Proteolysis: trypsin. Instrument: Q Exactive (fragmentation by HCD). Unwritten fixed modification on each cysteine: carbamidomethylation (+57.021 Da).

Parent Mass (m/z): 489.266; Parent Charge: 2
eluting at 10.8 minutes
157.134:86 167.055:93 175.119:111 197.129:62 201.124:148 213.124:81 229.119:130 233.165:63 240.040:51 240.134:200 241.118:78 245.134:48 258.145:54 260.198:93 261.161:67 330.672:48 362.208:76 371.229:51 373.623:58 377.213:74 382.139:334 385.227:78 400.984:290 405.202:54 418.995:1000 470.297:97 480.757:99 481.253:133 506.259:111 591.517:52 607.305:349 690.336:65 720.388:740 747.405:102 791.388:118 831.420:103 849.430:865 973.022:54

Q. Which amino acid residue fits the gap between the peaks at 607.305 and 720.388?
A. Delta = 113.083; match: leucine or isoleucine (L/I) (residue mass 113.084).

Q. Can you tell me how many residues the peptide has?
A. Residues: 8.

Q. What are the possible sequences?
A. KELTETTR (confidence 99%)

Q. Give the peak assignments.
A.
- y1, 175.119
- b2-18, 240.134
- b2-17, 241.118
- b2, 258.145
- b3, 371.229
- y3, 377.213
- prec-17^2, 480.757
- y4, 506.259
- y5, 607.305
- y6, 720.388
- y7-18, 831.420
- y7, 849.430

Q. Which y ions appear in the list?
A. y1, y3, y4, y5, y6 and y7.

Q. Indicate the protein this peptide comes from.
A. Dehydrogenase (udh, O67126), residues 100 to 107.

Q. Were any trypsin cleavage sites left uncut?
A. The peptide has 1, after K1.